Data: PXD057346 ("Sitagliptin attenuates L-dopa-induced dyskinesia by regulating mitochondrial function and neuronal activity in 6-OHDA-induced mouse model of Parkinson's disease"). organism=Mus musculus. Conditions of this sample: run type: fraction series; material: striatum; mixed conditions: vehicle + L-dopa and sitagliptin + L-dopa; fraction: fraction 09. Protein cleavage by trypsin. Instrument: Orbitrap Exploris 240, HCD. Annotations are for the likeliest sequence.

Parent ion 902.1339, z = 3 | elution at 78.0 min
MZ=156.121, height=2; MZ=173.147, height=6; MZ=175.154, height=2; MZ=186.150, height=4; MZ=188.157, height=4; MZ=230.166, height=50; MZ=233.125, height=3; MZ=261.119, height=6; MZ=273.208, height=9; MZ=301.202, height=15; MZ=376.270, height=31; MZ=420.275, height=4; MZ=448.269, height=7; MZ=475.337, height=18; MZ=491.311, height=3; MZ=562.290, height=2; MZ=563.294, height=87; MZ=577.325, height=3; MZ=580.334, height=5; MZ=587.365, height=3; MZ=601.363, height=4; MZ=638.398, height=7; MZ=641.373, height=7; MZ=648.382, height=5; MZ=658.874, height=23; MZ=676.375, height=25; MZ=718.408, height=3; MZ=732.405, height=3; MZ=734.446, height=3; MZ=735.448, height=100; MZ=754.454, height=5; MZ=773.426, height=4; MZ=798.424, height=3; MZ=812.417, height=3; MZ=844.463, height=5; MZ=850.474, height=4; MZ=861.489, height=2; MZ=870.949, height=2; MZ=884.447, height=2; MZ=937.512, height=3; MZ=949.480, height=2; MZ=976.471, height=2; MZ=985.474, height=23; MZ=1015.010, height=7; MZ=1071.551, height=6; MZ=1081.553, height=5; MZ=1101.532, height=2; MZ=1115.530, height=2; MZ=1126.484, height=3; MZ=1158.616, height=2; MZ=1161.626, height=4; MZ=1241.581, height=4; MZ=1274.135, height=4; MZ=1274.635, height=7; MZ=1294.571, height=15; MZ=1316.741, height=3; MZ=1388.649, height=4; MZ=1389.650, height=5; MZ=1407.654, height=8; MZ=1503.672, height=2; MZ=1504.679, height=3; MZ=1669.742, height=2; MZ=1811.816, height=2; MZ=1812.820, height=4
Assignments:
intact tag 230.17
int PY-CO 233.13
int PY 261.12
a1 273.21
b1 301.20
y1 376.27
a2 420.28
b2 448.27
y2 475.34
b3 563.29
b7++ 601.36
y3 638.40
int PAK[TMT6plex]D 641.37
a4 648.38
b8++ 658.87
b4 676.38
b9++ 732.41
y4 735.45
b5 773.43
b10++ 812.42
b6 844.46
y5 850.47
b12++ 884.45
y6 937.51
b14-H2O++ 976.47
b14++ 985.47
y14++ 1015.01
y15++ 1071.55
y8 1081.55
b16++ 1115.53
y9 1241.58
b8 1316.74
y10 1388.65
y10 isotope 1389.65
y11 1503.67
y11 isotope 1504.68
Candidate sequences: {"[TMT6plex]-AFDLPAK[TMT6plex]DFC[Carbamidomethyl]GSSDPYVK[TMT6plex]": "99%"}
Modified residues: a TMT 6/10/11-plex tag on the N-terminus, a TMT 6/10/11-plex tag on K7, carbamidomethylation on C10 and a TMT 6/10/11-plex tag on K18; Formula: C115[13C]12H193N24[15N]3O35S; Calculated monoisotopic mass: 2703.4187 Da; Error: -14.3 ppm; Source protein: Synaptotagmin-6 (Syt6, Q9R0N8); Organism: Mus musculus